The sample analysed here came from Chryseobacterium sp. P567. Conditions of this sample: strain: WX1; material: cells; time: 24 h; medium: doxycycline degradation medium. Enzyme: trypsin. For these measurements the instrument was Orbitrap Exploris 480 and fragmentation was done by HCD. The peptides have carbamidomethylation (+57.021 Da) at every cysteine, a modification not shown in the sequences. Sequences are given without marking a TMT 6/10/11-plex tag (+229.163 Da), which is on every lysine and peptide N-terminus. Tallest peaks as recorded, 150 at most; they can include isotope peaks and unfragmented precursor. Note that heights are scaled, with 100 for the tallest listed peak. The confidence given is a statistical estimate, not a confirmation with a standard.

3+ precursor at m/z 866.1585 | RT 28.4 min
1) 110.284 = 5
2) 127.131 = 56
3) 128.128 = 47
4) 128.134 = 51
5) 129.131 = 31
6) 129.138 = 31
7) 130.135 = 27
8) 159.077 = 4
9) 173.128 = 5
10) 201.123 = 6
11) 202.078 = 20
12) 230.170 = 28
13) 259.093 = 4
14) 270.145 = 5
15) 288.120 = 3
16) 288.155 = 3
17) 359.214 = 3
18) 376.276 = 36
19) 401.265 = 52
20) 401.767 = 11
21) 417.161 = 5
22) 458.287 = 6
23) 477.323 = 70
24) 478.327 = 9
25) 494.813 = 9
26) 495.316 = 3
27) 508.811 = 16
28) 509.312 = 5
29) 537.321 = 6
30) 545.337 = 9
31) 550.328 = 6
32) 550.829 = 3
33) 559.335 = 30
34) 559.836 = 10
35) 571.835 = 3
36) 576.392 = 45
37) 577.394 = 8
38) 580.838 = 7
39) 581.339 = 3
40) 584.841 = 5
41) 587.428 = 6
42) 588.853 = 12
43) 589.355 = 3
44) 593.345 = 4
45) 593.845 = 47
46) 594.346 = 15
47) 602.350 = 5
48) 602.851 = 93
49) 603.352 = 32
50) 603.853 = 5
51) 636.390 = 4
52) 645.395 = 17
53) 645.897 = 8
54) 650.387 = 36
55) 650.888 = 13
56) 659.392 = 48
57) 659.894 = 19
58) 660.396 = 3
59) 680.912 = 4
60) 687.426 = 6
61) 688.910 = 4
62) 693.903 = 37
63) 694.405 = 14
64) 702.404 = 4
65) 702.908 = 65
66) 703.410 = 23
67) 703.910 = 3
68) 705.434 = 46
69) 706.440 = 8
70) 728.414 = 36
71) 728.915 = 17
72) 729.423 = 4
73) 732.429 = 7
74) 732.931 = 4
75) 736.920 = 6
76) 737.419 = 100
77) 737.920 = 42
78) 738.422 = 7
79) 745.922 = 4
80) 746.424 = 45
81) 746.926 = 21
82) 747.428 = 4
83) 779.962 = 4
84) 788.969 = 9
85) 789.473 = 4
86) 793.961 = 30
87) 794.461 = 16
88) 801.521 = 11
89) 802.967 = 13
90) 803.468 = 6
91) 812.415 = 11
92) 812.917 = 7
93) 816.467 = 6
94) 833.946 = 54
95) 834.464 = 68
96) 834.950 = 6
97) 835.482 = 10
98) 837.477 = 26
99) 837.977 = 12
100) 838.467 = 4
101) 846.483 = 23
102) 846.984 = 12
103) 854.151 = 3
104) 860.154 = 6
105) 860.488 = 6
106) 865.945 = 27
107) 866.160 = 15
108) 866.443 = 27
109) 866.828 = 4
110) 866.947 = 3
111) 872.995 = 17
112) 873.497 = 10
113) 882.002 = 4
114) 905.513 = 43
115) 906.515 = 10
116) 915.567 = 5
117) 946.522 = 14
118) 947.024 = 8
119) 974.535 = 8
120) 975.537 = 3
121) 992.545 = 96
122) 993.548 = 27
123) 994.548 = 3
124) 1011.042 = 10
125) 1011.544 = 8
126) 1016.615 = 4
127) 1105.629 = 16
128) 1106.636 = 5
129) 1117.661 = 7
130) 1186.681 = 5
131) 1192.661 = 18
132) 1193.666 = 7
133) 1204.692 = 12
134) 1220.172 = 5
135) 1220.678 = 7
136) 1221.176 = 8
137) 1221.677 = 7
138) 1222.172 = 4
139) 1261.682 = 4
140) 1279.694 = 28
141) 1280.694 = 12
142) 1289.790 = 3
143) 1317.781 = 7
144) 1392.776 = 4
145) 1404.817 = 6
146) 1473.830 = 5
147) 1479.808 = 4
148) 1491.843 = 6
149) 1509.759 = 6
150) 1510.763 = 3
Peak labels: 737.419 b10-H2O++ | 992.545 y7 | 602.851 b7++ | 477.323 y2 | 702.908 b9++ | 127.131 reporter ion | 401.265 b3++ | 128.134 reporter ion | 659.392 b8++ | 593.845 b7-H2O++ | 128.128 reporter ion | 705.434 y4 | 576.392 y3 | 746.424 b10++ | 905.513 y6 | 737.920 b10-H2O++ isotope | 693.903 b9-H2O++ | 650.387 b8-H2O++ | 376.276 y1 | 603.352 b7++ isotope | 129.131 reporter ion | 129.138 reporter ion | 793.961 b11-H2O++ | 559.335 b6++ | 230.170 intact tag | 1279.694 y10 | 993.548 y7 isotope | 130.135 reporter ion | 837.477 b12-H2O++ | 703.410 b9++ isotope | 846.483 b12++ | 746.926 b10++ isotope | 659.894 b8++ isotope | 1192.661 y9 | 872.995 b13-H2O++ | 1105.629 y8 | 794.461 b11-H2O++ isotope | 508.811 b5++ | 866.160 parent+++ | 594.346 b7-H2O++ isotope | 694.405 b9-H2O++ isotope | 946.522 b14++ | 802.967 b11++ | 650.888 b8-H2O++ isotope | 1280.694 y10 isotope | 837.977 b12-H2O++ isotope | 846.984 b12++ isotope | 1204.692 b7 | 801.521 b3 | 401.767 b3++ isotope | 1011.042 b15++ | 906.515 y6 isotope | 559.836 b6++ isotope | 873.497 b13-H2O++ isotope | 478.327 y2 isotope | 947.024 b14++ isotope | 577.394 y3 isotope | 974.535 y7-H2O | 1011.544 b15++ isotope | 706.440 y4 isotope | 1117.661 b6 | 1193.666 y9 isotope | 738.422 b10-H2O++ 2nd isotope | 1317.781 b8 | 803.468 b11++ isotope | 1491.843 b10 | 550.328 b6-H2O++ | 201.123 internal SI | 458.287 b4++ | 816.467 y5-H2O | 860.488 parent-H2O+++ isotope | 860.154 parent-H2O+++ | 1404.817 b9 | 587.428 b1 | 687.426 y4-H2O | 1106.636 y8 isotope | 173.128 internal SI-CO | 1473.830 b10-H2O | 1186.681 b7-H2O | 509.312 b5++ isotope | 915.567 b4 | 270.145 internal SIS-H2O | 417.161 internal SAEE | 603.853 b7++ 2nd isotope | 1479.808 y12 | 1016.615 b5 | 1392.776 y11 | 159.077 internal SA | 882.002 b13++ | 747.428 b10++ 2nd isotope | 259.093 internal EE | 1261.682 y10-H2O | 288.155 internal SIS | 994.548 y7 2nd isotope | 1289.790 a8 | 550.829 b6-H2O++ isotope | 975.537 y7-H2O isotope | 660.396 b8++ 2nd isotope | 288.120 internal SAE | 703.910 b9++ 2nd isotope
Ranking:
1. KVDNTTSISSISAEEVTK: near certain
Modified residues: only the fixed ones
Precursor error: -1.5 ppm
Matched intensity: 80%
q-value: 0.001
Neutral mass: 2595.454 Da